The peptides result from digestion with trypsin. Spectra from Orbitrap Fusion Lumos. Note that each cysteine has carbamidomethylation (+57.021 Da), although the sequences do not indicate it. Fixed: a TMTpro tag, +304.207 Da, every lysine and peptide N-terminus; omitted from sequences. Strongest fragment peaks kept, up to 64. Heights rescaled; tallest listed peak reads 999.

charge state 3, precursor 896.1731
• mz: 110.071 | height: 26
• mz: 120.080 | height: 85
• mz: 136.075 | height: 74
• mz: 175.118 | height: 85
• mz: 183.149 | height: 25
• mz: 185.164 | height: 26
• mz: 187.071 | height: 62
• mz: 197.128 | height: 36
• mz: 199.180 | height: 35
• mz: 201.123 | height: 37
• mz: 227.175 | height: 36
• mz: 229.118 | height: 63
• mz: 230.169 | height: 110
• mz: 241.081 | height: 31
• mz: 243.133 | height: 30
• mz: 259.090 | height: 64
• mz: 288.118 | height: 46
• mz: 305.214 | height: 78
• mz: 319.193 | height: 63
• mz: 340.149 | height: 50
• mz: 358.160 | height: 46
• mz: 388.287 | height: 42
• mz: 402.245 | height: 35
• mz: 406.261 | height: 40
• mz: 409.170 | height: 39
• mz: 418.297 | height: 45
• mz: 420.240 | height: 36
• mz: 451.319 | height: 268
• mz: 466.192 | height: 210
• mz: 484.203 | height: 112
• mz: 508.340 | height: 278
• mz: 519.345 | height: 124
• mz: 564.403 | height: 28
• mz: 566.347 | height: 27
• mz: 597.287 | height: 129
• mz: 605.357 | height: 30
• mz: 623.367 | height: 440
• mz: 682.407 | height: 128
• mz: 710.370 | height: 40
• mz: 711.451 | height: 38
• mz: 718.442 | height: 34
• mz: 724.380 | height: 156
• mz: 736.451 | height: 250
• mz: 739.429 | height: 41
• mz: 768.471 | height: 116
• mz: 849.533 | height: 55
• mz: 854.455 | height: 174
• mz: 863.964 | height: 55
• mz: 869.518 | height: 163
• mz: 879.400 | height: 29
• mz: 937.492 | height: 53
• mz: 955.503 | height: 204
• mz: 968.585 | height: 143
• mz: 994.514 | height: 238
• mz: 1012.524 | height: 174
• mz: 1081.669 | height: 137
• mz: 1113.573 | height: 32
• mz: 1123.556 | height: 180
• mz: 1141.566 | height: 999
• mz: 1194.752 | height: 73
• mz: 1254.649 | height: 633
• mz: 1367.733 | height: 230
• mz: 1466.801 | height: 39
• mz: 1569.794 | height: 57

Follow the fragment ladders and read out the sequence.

The precursor has m/z 896.1731 and charge 3+, which gives a neutral mass of 2685.497 Da.

Start at 19.018 (water plus a proton) and follow the y series from the C-terminus:
y1 451.319: +432.301 = K(+304.21)
y2 508.340: +57.021 = G
y3 623.367: +115.027 = perhaps D
y4 736.451: +113.084 = L/I
y5 849.533: +113.082 = L/I
From: last y ion; to: whole peptide (MH+); difference: 1836.97 = unidentified residues

The b series is read from the N-terminus and starts from a proton (1.007):
b1 406.261: +405.254 = T with the terminal +304.21
b2 519.345: +113.084 = L/I
b3 682.407: +163.062 = Y
b4 739.429: +57.022 = G
b5 854.455: +115.026 = D
b6 955.503: +101.048 = T
b7 1012.524: +57.021 = G
b8 1141.566: +129.042 = E
b9 1254.649: +113.083 = L/I
b10 1367.733: +113.084 = L/I
b11 1466.801: +99.068 = V

Across the two ladders, b 1466.801 to the complement of y 849.533: 371.18 = unidentified residues

What the steps support is TLYGDTGELLV[gap 371.18]LL[gap 115.027]GK; they leave the rest open. Any L could be I.

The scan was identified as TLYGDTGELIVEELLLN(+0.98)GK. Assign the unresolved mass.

EEL accounts for the 371.18 gap (calc. 371.169).
N(+0.98) accounts for the 115.027 gap (calc. 115.027).
The peptide's calculated mass is 2685.497 Da.

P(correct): 99%
Annotated peaks: 136.075 is immonium Y | 187.071 is internal GE | 199.180 is internal LI-CO | 201.123 is internal VE-CO | 227.175 is internal LI | 229.118 is internal VE | 241.081 is internal EE-H2O | 243.133 is internal EL | 259.090 is internal EE | 288.118 is internal TGE | 305.214 is tag ion | 340.149 is internal VEE-H2O | 358.160 is internal VEE | 406.261 is b1 | 451.319 is y1 | 508.340 is y2 | 519.345 is b2 | 605.357 is y3-H2O | 623.367 is y3 | 682.407 is b3 | 718.442 is y4-H2O | 736.451 is y4 | 739.429 is b4 | 849.533 is y5 | 854.455 is b5 | 937.492 is b6-H2O | 955.503 is b6 | 994.514 is b7-H2O | 1012.524 is b7 | 1113.573 is a8 | 1123.556 is b8-H2O | 1141.566 is b8 | 1254.649 is b9 | 1367.733 is b10 | 1466.801 is b11